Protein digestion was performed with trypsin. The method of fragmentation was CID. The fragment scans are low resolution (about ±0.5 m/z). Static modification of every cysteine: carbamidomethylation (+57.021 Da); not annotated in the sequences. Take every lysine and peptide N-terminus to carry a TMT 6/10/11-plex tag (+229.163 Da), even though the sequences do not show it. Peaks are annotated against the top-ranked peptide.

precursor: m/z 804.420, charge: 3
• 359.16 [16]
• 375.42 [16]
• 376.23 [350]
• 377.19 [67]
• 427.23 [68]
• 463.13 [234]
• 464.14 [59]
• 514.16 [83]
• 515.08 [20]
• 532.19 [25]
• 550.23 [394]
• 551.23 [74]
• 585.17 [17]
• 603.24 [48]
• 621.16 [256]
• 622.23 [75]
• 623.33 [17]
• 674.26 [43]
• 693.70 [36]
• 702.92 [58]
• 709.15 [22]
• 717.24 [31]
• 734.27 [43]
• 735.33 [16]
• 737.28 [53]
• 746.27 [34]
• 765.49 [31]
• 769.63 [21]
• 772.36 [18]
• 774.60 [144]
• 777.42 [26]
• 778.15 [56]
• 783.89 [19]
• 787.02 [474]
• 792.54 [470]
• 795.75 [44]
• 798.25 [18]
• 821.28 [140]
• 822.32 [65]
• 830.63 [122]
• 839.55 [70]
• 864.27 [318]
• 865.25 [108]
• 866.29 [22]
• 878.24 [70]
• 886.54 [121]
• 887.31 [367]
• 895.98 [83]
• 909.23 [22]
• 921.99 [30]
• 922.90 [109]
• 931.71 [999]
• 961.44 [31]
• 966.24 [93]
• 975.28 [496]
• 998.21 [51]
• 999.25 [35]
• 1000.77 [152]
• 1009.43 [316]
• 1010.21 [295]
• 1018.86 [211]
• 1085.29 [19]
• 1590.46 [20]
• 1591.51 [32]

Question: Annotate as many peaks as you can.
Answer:
- y1 +K, 376.23
- y2 +S, 463.13
- y3 +S, 550.23
- y4 +A, 621.16
- y5 +L, 734.27
- y6 +S, 821.28
- y15^2+, 774.60
- b6, 864.27
- b7 +P, 961.44
- b12^2+, 674.26
- b13^2+ +G, 702.92
- b14^2+ +S, 746.27
- b15 +V, 1590.46
- b15^2+, 795.75
- b17^2+ +SL, 895.98
- b18^2+ +A, 931.71
- b19^2+ +S, 975.28
- b20^2+ +S, 1018.86
- y3-H2O, 532.19
- y4-H2O, 603.24
- b13-H2O^2+, 693.70
- b14-H2O^2+, 737.28
- b15-H2O^2+, 787.02
- b20-H2O^2+, 1009.43
- b18-H2O^2+ or b18-NH3^2+, 922.90
- b19-H2O^2+ or b19-NH3^2+, 966.24
- y1 isotope, 377.19
- y2 isotope, 464.14
- y3 isotope, 551.23
- y4 isotope, 622.23
- y5 isotope, 735.33
- y6 isotope, 822.32
- b6 isotope, 865.25

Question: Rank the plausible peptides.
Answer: VEDGSFPGGGNTGSVSLASSK (99%)

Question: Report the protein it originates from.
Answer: Protein enabled homolog (Enah, Q03173), residues 639 to 659.